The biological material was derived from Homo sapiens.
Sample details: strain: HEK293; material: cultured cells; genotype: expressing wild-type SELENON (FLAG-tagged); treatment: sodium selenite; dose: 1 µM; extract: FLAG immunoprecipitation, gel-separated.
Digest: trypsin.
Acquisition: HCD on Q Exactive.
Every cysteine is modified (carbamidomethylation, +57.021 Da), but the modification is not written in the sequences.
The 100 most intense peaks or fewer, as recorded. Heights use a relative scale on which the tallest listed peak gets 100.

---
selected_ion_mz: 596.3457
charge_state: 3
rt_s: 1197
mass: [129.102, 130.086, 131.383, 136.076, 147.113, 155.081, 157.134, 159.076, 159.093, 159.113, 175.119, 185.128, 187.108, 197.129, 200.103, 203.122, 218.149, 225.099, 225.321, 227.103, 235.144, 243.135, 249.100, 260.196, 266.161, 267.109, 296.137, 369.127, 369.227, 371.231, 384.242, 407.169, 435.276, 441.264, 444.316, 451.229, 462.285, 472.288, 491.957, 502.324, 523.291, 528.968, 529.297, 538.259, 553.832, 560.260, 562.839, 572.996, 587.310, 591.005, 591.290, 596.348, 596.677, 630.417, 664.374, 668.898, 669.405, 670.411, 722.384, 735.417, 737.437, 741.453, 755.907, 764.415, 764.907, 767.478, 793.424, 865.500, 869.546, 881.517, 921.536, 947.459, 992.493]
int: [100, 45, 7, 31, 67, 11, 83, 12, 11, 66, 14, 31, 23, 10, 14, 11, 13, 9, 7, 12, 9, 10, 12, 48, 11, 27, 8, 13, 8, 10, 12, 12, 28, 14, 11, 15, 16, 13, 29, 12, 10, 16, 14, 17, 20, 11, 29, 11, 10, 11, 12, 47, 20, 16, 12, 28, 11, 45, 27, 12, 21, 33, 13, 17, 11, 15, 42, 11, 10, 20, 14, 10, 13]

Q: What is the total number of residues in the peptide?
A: Length: 16 residues.

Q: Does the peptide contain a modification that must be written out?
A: The answer is no.

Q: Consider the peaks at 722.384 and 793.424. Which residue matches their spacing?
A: The observed gap, 71.040, agrees with the residue mass of alanine (A), 71.037.

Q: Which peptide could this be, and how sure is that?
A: ALEHSALAINHKLEIK, 0.99

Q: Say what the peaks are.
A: y1-H2O (129.102) | y1-NH3 (130.086) | y1 (147.113) | a2 (157.134) | int. SA (159.076) | b2 (185.128) | int. HS (225.099) | int. LE (243.135) | int. EH-H2O (249.100) | y2 (260.196) | int. HK (266.161) | int. EH (267.109) | int. HSA (296.137) | y3-H2O (371.231) | y6++ (384.242) | y7++ (441.264) | b4 (451.229) | y13+++ (491.957) | y4 (502.324) | b5 (538.259) | b6-H2O (591.290) | y5 (630.417) | y12++ (668.898) | y12++ M+1 (669.405) | b7 (722.384) | y13++ (737.437) | b14-NH3++ (755.907) | b14++ (764.415) | y6 (767.478) | b8 (793.424) | y7 (881.517)